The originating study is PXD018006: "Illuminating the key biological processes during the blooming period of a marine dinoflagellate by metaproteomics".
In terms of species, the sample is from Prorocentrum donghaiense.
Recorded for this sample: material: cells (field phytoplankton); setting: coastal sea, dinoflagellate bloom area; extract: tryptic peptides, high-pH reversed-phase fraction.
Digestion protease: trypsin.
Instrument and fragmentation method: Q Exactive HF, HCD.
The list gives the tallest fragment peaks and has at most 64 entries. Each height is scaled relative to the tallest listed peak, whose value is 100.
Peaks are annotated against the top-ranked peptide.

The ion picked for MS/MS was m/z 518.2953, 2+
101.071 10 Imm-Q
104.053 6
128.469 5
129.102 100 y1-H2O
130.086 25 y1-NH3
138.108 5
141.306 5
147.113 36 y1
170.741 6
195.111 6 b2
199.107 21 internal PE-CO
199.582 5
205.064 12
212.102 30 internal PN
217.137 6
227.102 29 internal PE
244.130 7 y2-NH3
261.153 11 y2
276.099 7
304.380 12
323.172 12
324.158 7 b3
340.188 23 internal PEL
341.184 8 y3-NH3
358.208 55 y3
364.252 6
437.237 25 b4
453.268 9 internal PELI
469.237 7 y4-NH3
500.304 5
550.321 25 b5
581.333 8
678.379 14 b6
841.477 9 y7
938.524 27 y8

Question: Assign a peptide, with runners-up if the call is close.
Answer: PPELIQPNK (0.99)

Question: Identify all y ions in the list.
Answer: y1, y2, y3, y7 and y8.

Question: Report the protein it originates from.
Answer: Phosphoribulokinase (PCOR1329_LOCUS57374, A0ABN9VHB7, Prorocentrum cordatum), residues 259 to 267; the same sequence is also encoded elsewhere (other genes: 6).